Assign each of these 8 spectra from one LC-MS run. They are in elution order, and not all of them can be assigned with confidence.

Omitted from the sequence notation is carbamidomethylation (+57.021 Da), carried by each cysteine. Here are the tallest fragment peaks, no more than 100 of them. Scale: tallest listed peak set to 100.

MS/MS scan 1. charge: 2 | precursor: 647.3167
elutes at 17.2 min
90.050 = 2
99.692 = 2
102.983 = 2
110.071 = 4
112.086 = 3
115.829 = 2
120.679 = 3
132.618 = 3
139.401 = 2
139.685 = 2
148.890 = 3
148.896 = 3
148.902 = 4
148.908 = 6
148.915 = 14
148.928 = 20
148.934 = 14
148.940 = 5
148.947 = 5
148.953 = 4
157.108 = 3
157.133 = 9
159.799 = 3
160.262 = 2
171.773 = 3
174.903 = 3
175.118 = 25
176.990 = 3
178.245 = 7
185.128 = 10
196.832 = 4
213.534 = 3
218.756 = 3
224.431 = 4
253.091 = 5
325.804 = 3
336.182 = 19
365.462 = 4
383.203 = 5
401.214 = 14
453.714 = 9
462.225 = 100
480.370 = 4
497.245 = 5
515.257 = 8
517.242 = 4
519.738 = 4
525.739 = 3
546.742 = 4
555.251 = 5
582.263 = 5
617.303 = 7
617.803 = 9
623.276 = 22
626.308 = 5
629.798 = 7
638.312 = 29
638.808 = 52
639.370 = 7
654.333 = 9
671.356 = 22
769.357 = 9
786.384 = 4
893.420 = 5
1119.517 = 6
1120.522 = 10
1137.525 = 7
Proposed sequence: LAADHDNRPER 99%
Monoisotopic mass: 1292.6222 Da
Share of listed intensity explained: 65%
Labelled peaks:
110.071  imm H
112.086  imm R-17
157.108  y1-18
157.133  a2
175.118  y1
185.128  b2
253.091  DH internal
336.182  y5(2+)
383.203  y3-18
401.214  y3
453.714  y7-17(2+)
462.225  y7(2+)
497.245  NRPE internal
519.738  y8(2+)
546.742  y9-17(2+)
555.251  y9(2+)
582.263  y10-17(2+)
623.276  b6
638.312  prec-18(2+)
638.808  prec-17(2+)
654.333  y5-17
671.356  y5
769.357  y6-17
786.384  y6
893.420  b8
1119.517  b10

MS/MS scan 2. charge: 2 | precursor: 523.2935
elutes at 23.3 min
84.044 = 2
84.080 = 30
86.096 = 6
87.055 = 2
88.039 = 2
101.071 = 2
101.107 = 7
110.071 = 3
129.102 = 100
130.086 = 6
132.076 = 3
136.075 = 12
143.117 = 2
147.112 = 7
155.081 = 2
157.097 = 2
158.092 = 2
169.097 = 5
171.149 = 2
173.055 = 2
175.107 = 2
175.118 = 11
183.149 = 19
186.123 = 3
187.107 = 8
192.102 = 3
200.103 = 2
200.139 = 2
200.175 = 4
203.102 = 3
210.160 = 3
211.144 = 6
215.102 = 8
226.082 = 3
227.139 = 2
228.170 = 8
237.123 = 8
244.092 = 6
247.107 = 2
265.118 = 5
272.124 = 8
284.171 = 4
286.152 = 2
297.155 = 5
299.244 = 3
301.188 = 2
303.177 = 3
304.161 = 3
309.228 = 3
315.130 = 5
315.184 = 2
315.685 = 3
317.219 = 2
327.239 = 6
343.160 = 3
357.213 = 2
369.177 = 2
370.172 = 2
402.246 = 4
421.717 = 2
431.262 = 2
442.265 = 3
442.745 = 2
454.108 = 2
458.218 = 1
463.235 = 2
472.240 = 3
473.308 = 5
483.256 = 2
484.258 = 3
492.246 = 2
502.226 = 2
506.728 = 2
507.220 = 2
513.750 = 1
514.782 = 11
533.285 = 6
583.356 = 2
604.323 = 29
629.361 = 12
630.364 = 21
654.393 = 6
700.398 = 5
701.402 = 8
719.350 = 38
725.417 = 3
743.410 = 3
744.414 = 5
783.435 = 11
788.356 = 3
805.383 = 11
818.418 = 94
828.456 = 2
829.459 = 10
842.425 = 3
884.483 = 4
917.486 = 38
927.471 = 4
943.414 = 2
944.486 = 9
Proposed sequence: KVVDAMVQR 99%
Monoisotopic mass: 1044.5750 Da
Share of listed intensity explained: 43%
Labelled peaks:
84.044  imm Q-17
84.080  imm K-17
88.039  imm D
101.071  imm Q
101.107  a1
158.092  y1-17
175.118  y1
200.175  a2
210.160  b2-18
211.144  b2-17
228.170  b2
286.152  y2-17
299.244  a3
303.177  y2
309.228  b3-18
327.239  b3
402.246  y3
442.265  b4
514.782  prec-17(2+)
533.285  y4
604.323  y5
719.350  y6
743.410  b7
818.418  y7
917.486  y8
Further peaks fit a co-eluting peptide: VDGAAPTGNIK (2+, m/z 521.78): y1 147.112, b2 215.102, b3 272.124, b4 343.160, y4 431.262, y6 629.361, y7 700.398, y9 828.456

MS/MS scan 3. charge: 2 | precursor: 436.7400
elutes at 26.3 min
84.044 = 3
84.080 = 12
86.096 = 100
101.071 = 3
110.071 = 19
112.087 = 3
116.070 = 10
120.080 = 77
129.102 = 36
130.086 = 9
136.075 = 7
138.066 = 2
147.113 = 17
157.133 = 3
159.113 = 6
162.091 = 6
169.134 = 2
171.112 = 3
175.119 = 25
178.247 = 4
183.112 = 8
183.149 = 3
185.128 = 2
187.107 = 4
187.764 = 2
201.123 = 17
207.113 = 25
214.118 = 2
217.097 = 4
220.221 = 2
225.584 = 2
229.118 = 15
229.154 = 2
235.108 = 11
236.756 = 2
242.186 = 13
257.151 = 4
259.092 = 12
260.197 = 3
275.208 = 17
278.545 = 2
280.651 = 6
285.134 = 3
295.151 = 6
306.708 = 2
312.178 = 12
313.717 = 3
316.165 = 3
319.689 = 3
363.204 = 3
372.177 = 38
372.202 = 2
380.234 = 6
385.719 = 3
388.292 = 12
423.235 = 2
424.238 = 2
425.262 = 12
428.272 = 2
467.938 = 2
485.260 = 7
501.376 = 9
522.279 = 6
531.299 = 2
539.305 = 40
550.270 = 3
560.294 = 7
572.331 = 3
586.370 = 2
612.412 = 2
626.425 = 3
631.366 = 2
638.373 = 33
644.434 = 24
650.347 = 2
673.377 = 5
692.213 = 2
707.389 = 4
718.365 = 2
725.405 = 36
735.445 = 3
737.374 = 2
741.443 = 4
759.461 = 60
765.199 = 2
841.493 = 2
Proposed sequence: FSVNIHR 99%
Monoisotopic mass: 871.4664 Da
Share of listed intensity explained: 48%
Labelled peaks:
86.096  imm L/I
110.071  imm H
112.087  imm R-17
120.080  imm F
159.113  SV-28 internal
175.119  y1
187.107  SV internal
207.113  a2
214.118  VN internal
217.097  b2-18
235.108  b2
295.151  y2-17
312.178  y2
316.165  b3-18
319.689  y5(2+)
363.204  y6(2+)
425.262  y3
522.279  y4-17
539.305  y4
638.373  y5
707.389  y6-18
725.405  y6

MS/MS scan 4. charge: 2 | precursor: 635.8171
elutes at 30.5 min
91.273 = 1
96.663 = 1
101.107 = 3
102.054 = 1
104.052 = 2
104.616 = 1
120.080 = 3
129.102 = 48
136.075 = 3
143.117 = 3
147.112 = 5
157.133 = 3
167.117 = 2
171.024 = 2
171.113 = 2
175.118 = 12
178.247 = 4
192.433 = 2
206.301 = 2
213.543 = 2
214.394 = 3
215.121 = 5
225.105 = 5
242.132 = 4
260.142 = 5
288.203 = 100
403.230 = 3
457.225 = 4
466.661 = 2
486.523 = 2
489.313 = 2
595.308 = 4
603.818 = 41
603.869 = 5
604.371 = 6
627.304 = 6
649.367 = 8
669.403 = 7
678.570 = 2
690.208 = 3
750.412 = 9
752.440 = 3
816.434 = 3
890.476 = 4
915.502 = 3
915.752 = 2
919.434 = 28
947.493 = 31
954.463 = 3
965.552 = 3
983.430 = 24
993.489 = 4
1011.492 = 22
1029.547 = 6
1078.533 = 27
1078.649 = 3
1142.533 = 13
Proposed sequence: KMGGM[+15.9949]TFVDLR 99%
Monoisotopic mass: 1269.6210 Da
Share of listed intensity explained: 70%
Labelled peaks:
101.107  a1
104.052  imm M
120.080  imm F
175.118  y1
242.132  b2-18
260.142  b2
288.203  y2
403.230  y3
457.225  b5-64
603.818  prec-64(2+)
627.304  prec-17(2+)
649.367  y5
750.412  y6
890.476  y8-64
919.434  b9-64
947.493  y9-64
954.463  y8
983.430  b9
993.489  y9-18
1011.492  y9
1078.533  y10-64
1142.533  y10
Further peaks fit a co-eluting peptide: KLNVM[+15.9949]PNIGIR (2+, m/z 635.87): y6 669.403, y7 816.434, y8 915.502, y9 1029.547

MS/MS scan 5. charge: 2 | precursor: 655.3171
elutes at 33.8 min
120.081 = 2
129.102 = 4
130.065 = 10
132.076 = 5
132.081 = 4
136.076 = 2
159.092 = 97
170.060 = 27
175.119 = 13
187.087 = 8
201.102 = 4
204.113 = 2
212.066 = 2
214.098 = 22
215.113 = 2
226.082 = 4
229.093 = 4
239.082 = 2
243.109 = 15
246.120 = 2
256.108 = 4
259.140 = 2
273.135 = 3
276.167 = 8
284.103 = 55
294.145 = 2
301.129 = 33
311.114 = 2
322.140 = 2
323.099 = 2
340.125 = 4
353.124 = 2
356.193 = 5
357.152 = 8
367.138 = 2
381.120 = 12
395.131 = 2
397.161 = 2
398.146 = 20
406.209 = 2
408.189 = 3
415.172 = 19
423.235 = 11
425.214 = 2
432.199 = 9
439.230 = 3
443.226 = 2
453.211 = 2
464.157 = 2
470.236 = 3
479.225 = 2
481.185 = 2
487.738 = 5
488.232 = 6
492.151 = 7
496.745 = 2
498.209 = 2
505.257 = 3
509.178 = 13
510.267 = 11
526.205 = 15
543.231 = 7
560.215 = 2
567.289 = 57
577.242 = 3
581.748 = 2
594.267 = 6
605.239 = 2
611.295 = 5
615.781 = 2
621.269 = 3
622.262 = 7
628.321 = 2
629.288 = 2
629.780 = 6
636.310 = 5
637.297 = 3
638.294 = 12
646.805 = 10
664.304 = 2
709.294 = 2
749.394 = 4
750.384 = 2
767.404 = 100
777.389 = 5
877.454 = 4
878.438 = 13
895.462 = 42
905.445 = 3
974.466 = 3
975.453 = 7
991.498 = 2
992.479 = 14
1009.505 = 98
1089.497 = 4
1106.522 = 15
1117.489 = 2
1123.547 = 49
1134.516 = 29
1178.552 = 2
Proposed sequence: WNNQLSGSFTR 99%
Monoisotopic mass: 1308.6211 Da
Share of listed intensity explained: 72%
Labelled peaks:
120.081  imm F
159.092  imm W
175.119  y1
215.113  NQ-28 internal
229.093  NN internal
243.109  NQ internal
259.140  y2-17
273.135  a2
276.167  y2
284.103  b2-17
301.129  b2
356.193  NQL internal
357.152  NNQ internal
397.161  b3-18
398.146  b3-17
406.209  y3-17
415.172  b3
423.235  y3
439.230  y8-18(2+)
443.226  NQLS internal
470.236  NNQL internal
496.745  y9-17(2+)
505.257  y9(2+)
510.267  y4
526.205  b4-17
543.231  b4
567.289  y5
636.310  y6-18
637.297  y6-17
646.805  prec-17(2+)
749.394  y7-18
750.384  y7-17
767.404  y7
877.454  y8-18
878.438  y8-17
895.462  y8
991.498  y9-18
992.479  y9-17
1009.505  y9
1106.522  y10-17
1123.547  y10

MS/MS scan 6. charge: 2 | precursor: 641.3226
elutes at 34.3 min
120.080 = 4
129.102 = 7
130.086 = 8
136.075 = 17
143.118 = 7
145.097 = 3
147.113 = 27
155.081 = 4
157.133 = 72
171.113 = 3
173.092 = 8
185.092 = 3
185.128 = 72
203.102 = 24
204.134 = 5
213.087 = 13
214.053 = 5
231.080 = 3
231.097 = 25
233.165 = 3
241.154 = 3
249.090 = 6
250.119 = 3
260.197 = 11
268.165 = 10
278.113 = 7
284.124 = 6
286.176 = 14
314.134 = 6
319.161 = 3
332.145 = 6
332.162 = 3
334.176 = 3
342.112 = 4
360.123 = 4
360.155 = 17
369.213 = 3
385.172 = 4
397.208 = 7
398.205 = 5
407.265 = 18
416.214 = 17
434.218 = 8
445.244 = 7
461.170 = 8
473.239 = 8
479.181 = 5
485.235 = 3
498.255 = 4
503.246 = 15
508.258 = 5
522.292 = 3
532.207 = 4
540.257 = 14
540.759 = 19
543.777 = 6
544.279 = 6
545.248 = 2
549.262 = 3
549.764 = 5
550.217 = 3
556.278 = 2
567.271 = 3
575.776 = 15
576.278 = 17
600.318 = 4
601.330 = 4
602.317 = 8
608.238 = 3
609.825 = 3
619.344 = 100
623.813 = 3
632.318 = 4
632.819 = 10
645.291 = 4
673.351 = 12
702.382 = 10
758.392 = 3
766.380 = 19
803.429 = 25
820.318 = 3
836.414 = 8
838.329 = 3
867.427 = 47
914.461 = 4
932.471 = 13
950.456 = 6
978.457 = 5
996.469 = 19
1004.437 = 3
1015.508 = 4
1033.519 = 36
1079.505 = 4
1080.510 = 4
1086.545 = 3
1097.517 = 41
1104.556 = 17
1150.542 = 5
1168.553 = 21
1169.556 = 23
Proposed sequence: IATETM[+15.9949]PDFIK 99%
Monoisotopic mass: 1280.6322 Da
Share of listed intensity explained: 79%
Labelled peaks:
120.080  imm F
129.102  y1-18
130.086  y1-17
145.097  AT-28 internal
147.113  y1
155.081  AT-18 internal
157.133  a2
173.092  AT internal
185.092  PD-28 internal
185.128  b2
203.102  TE-28 internal
213.087  PD internal
231.080  TM[+15.9949]-18 internal
231.097  TE internal
249.090  TM[+15.9949] internal
260.197  y2
268.165  b3-18
286.176  b3
314.134  TET-18 internal
332.145  TET internal
360.123  M[+15.9949]PD internal
360.155  PDF internal
397.208  b4-18
407.265  y3
434.218  y7(2+)
461.170  TM[+15.9949]PD internal
473.239  PDFI internal
479.181  TETM[+15.9949] internal
498.255  b5-18
522.292  y4
540.257  y9-18(2+)
540.759  y9-18(2+) iso1
549.262  y9(2+)
575.776  y10-18(2+)
576.278  y10-18(2+) iso1
601.330  y5-18
602.317  y5-17
619.344  y5
632.318  prec-18(2+)
645.291  b6-18
702.382  y6-64
766.380  y6
803.429  y7-64
867.427  y7
932.471  y8-64
978.457  y8-18
996.469  y8
1004.437  b9-18
1033.519  y9-64
1079.505  y9-18
1080.510  y9-18 iso1
1097.517  y9
1104.556  y10-64
1150.542  y10-18
1168.553  y10
1169.556  y10 iso1
Further peaks fit a co-eluting peptide: GLYNYAVSPDGK (2+, m/z 642.32): b2 171.113, y2 204.134, y3 319.161, b3 334.176, y4 416.214, y5 503.246, y7 673.351, y8 836.414, y9 950.456

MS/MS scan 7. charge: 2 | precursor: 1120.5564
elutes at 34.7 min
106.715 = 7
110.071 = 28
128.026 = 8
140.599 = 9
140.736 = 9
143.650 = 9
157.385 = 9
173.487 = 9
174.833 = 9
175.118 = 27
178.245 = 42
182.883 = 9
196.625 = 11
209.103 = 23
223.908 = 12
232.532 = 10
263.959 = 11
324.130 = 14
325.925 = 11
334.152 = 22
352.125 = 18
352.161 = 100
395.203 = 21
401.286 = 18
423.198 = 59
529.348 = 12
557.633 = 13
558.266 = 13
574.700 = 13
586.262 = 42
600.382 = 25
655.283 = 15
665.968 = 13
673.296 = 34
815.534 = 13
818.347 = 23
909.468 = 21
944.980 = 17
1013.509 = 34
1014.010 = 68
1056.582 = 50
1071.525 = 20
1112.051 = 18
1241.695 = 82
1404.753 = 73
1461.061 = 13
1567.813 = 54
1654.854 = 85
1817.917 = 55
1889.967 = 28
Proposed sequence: VDHAYSYYGKNENVAQLLR 99%
Monoisotopic mass: 2239.1022 Da
Share of listed intensity explained: 77%
Labelled peaks:
110.071  imm H
175.118  y1
209.103  HA internal
324.130  DHA internal
334.152  b3-18
352.161  b3
395.203  a4
401.286  y3
423.198  b4
529.348  y4
558.266  a5
586.262  b5
600.382  y5
655.283  b6-18
673.296  b6
818.347  b7-18
909.468  y15(2+)
944.980  y16(2+)
1013.509  y17(2+)
1014.010  y17(2+) iso1
1056.582  y9
1112.051  prec-17(2+)
1241.695  y11
1404.753  y12
1567.813  y13
1654.854  y14
1817.917  y15

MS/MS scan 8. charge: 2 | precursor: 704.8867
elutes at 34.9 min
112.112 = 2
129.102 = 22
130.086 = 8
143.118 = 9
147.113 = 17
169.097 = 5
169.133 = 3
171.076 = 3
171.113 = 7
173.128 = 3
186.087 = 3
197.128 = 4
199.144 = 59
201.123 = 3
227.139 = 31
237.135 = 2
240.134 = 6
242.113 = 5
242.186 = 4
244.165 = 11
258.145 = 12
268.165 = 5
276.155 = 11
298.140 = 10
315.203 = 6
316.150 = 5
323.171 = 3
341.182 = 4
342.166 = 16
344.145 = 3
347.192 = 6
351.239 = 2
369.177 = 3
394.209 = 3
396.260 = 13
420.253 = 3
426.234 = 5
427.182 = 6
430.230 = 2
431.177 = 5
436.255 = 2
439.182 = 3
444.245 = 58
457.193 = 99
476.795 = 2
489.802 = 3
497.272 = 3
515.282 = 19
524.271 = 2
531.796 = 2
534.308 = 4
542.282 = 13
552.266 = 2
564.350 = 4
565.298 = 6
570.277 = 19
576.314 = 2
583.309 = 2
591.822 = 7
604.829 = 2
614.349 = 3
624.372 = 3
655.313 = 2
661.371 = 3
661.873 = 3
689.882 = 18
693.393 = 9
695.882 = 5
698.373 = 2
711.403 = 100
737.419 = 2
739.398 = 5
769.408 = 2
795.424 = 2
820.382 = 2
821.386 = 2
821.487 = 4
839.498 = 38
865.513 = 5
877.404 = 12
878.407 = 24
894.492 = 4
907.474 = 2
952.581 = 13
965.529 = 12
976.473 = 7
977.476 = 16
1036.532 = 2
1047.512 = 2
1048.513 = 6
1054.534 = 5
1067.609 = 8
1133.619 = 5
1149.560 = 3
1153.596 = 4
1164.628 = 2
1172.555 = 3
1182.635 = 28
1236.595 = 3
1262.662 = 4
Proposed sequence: SLDDVKPIAPPEK 80%; else SLDDVKPIPAPEK 10%
The order of two neighbouring residues is in doubt.
Labelled peaks (first sequence):
129.102  y1-18
130.086  y1-17
147.113  y1
173.128  a2
201.123  b2
258.145  y2-18
276.155  y2
298.140  b3-18
316.150  b3
431.177  b4
489.802  y9(2+)
524.271  y5-17
604.829  y11(2+)
661.371  y12(2+)
661.873  y12(2+) iso1
695.882  prec-18(2+)
1133.619  b11
1262.662  b12
Further peaks fit a co-eluting peptide: GLSTAVGDEGGFAPK (2+, m/z 703.35): b2 171.113, y2 244.165, y3 315.203, b5 430.230, y6 576.314, y8 820.382, y9 877.404, y10 976.473, y11 1047.512

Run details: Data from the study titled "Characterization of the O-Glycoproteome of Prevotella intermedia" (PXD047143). The sample was prepared from Prevotella intermedia ATCC 25611 = DSM 20706. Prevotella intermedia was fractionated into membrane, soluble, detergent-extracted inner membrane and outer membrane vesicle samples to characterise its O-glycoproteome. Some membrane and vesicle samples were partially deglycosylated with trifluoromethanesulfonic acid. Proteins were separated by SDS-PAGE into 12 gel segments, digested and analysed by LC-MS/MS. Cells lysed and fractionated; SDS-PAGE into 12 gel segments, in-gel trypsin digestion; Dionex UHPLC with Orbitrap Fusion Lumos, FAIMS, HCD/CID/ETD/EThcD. The sample: strain: ATCC 25611. enzyme=trypsin. Acquisition was done on Orbitrap Fusion Lumos.